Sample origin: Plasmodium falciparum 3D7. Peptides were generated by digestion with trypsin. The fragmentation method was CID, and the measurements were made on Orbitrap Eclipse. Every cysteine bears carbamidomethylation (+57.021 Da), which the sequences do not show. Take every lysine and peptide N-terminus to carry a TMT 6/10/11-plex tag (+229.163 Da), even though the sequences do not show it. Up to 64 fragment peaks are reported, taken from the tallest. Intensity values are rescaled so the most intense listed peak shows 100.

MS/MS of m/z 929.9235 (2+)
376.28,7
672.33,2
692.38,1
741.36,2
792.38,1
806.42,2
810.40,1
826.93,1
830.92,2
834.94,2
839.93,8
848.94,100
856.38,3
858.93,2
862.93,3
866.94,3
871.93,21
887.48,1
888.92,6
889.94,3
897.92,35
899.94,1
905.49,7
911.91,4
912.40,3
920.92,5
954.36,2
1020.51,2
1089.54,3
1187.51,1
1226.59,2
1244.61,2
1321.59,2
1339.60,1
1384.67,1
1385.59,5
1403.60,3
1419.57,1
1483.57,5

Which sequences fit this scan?
M[Oxidation]GTHS[Phospho]DVNSNDK
Conf.: confident, 99%

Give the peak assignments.
376.28 = y1, 692.38 = y4, 806.42 = y5, 905.49 = y6, 1020.51 = y7, 1187.51 = y8, 672.33 = b4, 954.36 = b6, 1483.57 = b11, 887.48 = y6-H2O, 1089.54 = y8-H3PO4, 1226.59 = y9-H3PO4, 1384.67 = y11-H3PO4, 741.36 = b5-H3PO4, 856.38 = b6-H3PO4, 1385.59 = b11-H3PO4, 1419.57 = b11-CH4SO, 897.92 = precursor-CH4SO++, 920.92 = precursor-H2O++

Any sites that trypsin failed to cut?
The peptide contains none.

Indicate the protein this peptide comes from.
Chromatin remodeling protein (PF3D7_1104200, Q8IIW0), residues 1051 to 1062.

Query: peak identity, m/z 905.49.
The peak at m/z 905.49 belongs to y6, i.e. the last 6 residues (VNSNDK), charge 1+.

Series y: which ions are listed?
y1, y4, y5, y6, y7 and y8.